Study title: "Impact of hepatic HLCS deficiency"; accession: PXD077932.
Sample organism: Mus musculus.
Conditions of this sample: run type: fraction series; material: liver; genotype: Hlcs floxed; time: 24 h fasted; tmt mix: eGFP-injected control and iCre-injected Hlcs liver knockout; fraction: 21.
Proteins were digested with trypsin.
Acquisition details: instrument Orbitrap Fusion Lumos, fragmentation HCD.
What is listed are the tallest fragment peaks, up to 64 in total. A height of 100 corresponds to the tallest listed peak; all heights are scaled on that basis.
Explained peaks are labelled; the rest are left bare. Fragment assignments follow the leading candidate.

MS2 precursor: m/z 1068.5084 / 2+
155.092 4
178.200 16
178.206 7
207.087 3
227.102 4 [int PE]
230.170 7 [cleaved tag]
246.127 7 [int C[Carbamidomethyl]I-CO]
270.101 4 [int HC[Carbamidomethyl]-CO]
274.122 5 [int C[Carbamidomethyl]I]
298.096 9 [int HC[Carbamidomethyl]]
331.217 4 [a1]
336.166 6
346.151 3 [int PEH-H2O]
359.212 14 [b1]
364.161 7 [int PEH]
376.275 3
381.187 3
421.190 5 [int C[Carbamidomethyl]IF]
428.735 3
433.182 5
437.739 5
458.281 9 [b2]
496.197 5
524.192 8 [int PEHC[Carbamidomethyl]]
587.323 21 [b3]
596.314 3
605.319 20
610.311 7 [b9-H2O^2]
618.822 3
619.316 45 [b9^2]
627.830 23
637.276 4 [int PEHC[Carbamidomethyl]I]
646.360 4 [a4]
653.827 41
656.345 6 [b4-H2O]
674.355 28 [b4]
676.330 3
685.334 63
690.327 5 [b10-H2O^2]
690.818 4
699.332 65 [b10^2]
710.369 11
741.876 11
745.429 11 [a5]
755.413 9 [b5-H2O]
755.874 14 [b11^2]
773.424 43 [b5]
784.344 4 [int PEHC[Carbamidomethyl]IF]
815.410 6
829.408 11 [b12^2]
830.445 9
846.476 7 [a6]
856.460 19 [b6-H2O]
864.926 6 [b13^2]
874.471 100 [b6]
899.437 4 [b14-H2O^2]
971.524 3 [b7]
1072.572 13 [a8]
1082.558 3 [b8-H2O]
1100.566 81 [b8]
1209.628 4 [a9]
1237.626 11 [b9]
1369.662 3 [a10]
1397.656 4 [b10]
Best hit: [TMT6plex]-EVESVTPEHC[Carbamidomethyl]IFASNTS
How sure: 99%
Modified residues: a TMT 6/10/11-plex tag on the N-terminus and carbamidomethylation on C10 | Formula: C88[13C]4H143N22[15N]O33S | Monoisotopic mass: 2135.0044 Da | Precursor mass error: -1.0 ppm | Explained intensity: 71% | Bond coverage: 13 of 16 | Organism: Mus musculus | Measured neutral mass: 2135.002 Da | Residues whose order the peaks leave open: S14-S17